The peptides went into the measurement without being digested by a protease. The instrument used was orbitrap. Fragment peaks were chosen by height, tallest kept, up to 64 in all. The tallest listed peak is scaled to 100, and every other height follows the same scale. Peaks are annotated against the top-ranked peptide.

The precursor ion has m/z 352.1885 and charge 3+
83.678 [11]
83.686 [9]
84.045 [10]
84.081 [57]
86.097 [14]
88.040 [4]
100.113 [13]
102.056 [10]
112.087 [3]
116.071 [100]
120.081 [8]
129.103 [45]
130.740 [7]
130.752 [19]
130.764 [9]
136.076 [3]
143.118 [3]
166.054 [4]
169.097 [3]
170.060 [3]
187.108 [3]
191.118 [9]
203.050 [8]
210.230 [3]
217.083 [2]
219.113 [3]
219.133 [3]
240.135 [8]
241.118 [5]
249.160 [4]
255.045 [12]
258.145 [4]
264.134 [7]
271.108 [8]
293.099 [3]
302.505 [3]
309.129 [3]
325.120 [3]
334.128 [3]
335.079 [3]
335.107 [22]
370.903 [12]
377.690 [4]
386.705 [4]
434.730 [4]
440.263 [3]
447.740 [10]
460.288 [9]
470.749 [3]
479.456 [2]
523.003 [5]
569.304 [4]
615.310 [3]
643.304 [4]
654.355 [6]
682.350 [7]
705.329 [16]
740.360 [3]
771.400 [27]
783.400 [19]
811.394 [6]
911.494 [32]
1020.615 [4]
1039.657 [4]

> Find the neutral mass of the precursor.
Result 1053.544 Da; calc: (m/z − 1.00728) × 3.

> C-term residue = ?
Residue: proline (P).

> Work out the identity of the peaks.
116.071 (y1), 84.081 (immonium K-NH3), 771.400 (b6), 102.056 (immonium E), 84.045 (immonium E-H2O), 240.135 (b2-H2O), 241.118 (b2-NH3), 569.304 (y5), 258.145 (b2), 377.690 (b6-NH3^2+), 434.730 (b7^2+), 440.263 (y4), 169.097 (y2-H2O), 112.087 (immonium R-NH3), 187.108 (y2)

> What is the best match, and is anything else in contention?
KEVEERPAP - 99%

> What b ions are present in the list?
b2, b6 and b7.

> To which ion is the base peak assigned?
The ion observed at m/z 116.071 is y1. It represents the last residue (P), charge 1+.

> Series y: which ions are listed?
y1, y2, y4 and y5.

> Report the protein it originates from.
Actin-related protein 2/3 complex subunit 1B (ARPC1B, O15143), residues 174 to 182.